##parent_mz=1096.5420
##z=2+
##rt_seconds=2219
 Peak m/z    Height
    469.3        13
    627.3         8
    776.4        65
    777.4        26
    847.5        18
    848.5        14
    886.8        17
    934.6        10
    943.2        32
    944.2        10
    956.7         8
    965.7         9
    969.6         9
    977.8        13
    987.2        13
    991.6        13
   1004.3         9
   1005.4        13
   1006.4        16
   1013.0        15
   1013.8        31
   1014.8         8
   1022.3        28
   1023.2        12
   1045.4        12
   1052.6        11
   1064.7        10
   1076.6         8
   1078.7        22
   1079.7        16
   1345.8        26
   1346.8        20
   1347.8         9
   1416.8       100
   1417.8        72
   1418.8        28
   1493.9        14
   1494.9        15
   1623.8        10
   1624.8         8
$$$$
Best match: IQVDIGGGQTKTFAPEEISAM
Confidence: 0.90
Next best: none close
Mods: none
Monoisotopic mass: 2191.0831 Da
Error: -6.2 ppm
Bond coverage: 7 of 20
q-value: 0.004
From protein: Endoplasmic reticulum chaperone BiP (HSPA5, P11021)
Organism: Homo sapiens
Termini: one end was not made by the enzyme
Assignments:
- 776.4: y7
- 847.5: y8
- 1623.8: y16
- 969.6: b10
- 1345.8: b13
- 1416.8: b14
- 886.8: b17²⁺
- 943.2: b18²⁺
- 1022.3: b20²⁺
- 777.4: y7+i
- 1346.8: b13+i
- 1417.8: b14+i

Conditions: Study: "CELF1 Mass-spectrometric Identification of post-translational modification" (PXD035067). organism=Homo sapiens. GFP-trap immunoprecipitation of GFP-CELF1, SDS-PAGE gel excision (50-120 kDa), trypsin or chymotrypsin digestion; nano-LC C18 45 min gradient, Orbitrap Fusion Lumos DDA top 30, CID ion trap MS/MS; Mascot search with phospho and GlyGly modifications. The sample: strain: MCF-10A; material: cells, GFP-CELF1 immunoprecipitate gel band; genotype: overexpression of GFP-tagged wild-type CELF1; extract: chymotrypsin digest. Proteins were subjected to digestion with chymotrypsin. Which instrument and fragmentation? Orbitrap Fusion Lumos and CID. MS2 resolution: low (0.5 m/z tolerance).